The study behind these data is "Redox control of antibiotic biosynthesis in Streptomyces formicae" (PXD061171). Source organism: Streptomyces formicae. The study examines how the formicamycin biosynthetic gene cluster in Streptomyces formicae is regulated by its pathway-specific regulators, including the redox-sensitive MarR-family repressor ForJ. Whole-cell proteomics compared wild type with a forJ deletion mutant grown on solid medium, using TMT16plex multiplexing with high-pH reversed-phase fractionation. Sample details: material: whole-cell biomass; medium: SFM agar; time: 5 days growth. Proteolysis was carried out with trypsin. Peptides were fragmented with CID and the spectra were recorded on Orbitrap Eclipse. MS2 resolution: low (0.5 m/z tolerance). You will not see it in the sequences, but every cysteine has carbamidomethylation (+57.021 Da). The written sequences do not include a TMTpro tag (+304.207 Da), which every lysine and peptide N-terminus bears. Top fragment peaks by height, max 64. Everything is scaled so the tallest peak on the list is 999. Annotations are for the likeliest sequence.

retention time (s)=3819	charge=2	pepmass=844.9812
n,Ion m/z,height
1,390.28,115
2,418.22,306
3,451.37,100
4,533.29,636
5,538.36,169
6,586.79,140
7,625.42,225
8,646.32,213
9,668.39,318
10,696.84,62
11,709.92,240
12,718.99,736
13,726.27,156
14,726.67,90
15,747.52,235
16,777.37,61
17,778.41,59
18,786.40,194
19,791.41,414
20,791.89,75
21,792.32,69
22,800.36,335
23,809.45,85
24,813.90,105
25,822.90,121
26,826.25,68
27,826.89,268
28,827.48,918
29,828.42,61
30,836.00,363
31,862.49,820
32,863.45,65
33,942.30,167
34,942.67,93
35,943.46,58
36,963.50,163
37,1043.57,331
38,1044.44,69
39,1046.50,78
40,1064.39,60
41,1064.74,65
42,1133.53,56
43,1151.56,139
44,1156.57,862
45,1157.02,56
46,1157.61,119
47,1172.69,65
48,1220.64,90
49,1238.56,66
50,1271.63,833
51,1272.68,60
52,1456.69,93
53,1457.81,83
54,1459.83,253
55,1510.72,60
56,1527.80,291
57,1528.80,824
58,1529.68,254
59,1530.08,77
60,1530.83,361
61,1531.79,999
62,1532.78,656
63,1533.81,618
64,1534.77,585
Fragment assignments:
y5 827.48
y8 1156.57
y9 1271.63
b5 862.49
b2 533.29
precursor-H2O++ 836.00
y7 1043.57
b1 418.22
b4 747.52
y3 625.42
b3 646.32
y2 538.36
b6 963.50
b8 1151.56
a1 390.28
y1 451.37
y6 942.67
b9-H2O 1220.64
y5-H2O 809.45
b7-H2O 1046.50
y7 M+1 1044.44
b9 1238.56
b7 1064.74
b5 M+1 863.45
y5 M+1 828.42
y9 M+1 1272.68
b8-H2O 1133.53
ID: IDLTDTTSSK
P(correct): 99%
Chemical formula: C60[13C]14H127N13[15N]4O26; Theoretical neutral mass: 1687.9489 Da; Matched intensity: 44%; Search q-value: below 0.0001; Order taken from the database: none